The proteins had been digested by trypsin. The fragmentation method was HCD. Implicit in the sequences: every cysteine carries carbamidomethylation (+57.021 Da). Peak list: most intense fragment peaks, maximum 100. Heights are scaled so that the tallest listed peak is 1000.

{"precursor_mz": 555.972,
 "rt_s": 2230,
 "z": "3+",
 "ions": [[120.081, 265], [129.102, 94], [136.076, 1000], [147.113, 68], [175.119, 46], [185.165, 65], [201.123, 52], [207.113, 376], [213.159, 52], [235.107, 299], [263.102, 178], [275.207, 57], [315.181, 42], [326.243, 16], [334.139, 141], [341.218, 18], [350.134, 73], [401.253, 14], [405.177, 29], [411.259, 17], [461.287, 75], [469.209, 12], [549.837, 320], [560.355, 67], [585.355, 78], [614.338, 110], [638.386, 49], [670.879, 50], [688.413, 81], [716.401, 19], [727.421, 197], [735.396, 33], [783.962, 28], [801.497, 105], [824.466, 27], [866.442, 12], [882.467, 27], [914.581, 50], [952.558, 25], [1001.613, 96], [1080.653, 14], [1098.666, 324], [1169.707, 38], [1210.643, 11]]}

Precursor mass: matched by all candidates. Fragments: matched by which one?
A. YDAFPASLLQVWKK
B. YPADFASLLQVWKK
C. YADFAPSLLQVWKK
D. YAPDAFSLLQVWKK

Option C, YADFAPSLLQVWKK. Ion matches (b and y): 12 for A, 9 for B, 16 for C and 11 for D.

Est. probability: 0.99
Fragment ions:
| m/z | ion |
|---|---|
| 120.081 | immonium F |
| 129.102 | y1-H2O |
| 136.076 | immonium Y |
| 147.113 | y1 |
| 201.123 | SL internal |
| 207.113 | a2 |
| 235.107 | b2 |
| 263.102 | DF internal |
| 275.207 | y2 |
| 315.181 | WK internal |
| 334.139 | ADF internal |
| 341.218 | LQV internal |
| 350.134 | b3 |
| 401.253 | y6++ |
| 405.177 | ADFA internal |
| 411.259 | PSLL internal |
| 461.287 | y3 |
| 549.837 | y9++ |
| 560.355 | y4 |
| 585.355 | y10++ |
| 638.386 | PSLLQV internal |
| 688.413 | y5 |
| 716.401 | y12++ |
| 801.497 | y6 |
| 914.581 | y7 |
| 1001.613 | y8 |
| 1080.653 | y9-H2O |
| 1098.666 | y9 |
| 1169.707 | y10 |